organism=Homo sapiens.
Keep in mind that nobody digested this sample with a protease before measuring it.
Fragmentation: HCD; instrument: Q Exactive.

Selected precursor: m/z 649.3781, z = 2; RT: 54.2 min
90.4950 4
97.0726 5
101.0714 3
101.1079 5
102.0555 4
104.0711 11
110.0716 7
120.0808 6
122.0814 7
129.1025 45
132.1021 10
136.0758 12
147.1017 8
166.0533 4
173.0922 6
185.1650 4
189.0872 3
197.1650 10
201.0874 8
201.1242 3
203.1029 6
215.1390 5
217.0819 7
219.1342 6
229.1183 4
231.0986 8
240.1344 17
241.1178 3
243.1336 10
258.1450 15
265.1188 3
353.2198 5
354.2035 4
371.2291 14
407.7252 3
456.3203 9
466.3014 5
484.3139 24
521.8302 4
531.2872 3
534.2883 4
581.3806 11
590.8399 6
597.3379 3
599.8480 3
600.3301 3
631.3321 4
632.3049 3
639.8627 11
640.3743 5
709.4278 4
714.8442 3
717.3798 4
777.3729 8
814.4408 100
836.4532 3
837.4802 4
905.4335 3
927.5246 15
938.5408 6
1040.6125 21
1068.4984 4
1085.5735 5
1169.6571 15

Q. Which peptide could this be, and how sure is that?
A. KELLPSVRQEV
P(correct): 99%

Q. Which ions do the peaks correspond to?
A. y7 at 814.4408, b4 at 484.3139, y9 at 1040.6125, b2-H2O at 240.1344, y10 at 1169.6571, y8 at 927.5246, b2 at 258.1450, b3 at 371.2291, EL internal at 243.1336, a4 at 456.3203, b10++ at 590.8399, b4-H2O at 466.3014, p-H2O++ at 640.3743, b3-H2O at 353.2198, a1 at 101.1079, EL-CO internal at 215.1390, y6 at 717.3798, y2-H2O at 229.1183, imm. E at 102.0555, b3-NH3 at 354.2035, b2-NH3 at 241.1178, y7++ at 407.7252, y4 at 531.2872, imm. Q at 101.0714

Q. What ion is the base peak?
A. It is y7 at m/z 814.4408: the last 7 residues (PSVRQEV), charge 1+.